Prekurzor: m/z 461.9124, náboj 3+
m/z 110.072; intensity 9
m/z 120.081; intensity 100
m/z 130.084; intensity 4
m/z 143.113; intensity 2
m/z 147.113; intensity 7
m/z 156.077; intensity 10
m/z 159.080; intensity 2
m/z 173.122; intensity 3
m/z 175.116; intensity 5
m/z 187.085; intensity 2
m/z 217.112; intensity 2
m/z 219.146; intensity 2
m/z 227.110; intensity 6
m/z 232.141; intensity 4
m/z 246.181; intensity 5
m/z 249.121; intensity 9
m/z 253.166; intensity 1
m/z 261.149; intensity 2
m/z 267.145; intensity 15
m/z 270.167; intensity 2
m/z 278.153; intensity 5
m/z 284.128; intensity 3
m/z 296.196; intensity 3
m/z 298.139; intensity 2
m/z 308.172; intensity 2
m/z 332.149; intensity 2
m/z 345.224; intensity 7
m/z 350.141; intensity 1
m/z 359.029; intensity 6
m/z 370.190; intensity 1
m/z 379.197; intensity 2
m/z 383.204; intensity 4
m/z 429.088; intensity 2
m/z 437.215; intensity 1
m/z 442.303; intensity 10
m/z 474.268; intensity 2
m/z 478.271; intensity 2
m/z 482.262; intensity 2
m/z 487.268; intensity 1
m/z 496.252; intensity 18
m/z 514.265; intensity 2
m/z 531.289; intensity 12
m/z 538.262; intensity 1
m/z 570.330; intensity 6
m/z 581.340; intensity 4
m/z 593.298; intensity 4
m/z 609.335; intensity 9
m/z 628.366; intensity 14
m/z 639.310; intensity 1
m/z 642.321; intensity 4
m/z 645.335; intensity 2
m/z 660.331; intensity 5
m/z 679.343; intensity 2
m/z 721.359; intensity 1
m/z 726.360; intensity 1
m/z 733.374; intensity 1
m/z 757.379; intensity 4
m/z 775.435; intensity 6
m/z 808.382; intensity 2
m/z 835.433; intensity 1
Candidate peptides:
* EDLRLPEGELGR [99%]
Modified residues: none
Chemical formula: C58H98N18O21
Intensity explained: 26%
Bonds covered: 9 of 11
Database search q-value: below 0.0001
Observed mass: 1382.715 Da
Residues the ladder does not order: E1-D2, L3-R4
Interpreted peaks: 496.252 b4-H2O+, 531.289 y5+, 249.121 b4-NH3++, 609.335 b5-H2O+, 345.224 y3+, 570.330 y10++, 660.331 y6+, 175.116 y1+, 642.321 y6-H2O+, 232.141 y2+, 757.379 y7+, 514.265 b4+, 474.268 y4+, 379.197 y7++, 835.433 b7-H2O+, 370.190 y7-H2O++

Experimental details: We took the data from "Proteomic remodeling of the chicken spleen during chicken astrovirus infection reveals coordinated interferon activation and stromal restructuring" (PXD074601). The sample originates from Gallus gallus. The sample: strain: specific-pathogen-free White Leghorn; material: spleen; time: 4 days post-infection. Digestion of the proteins employed trypsin. Mass spectrometer: Q Exactive.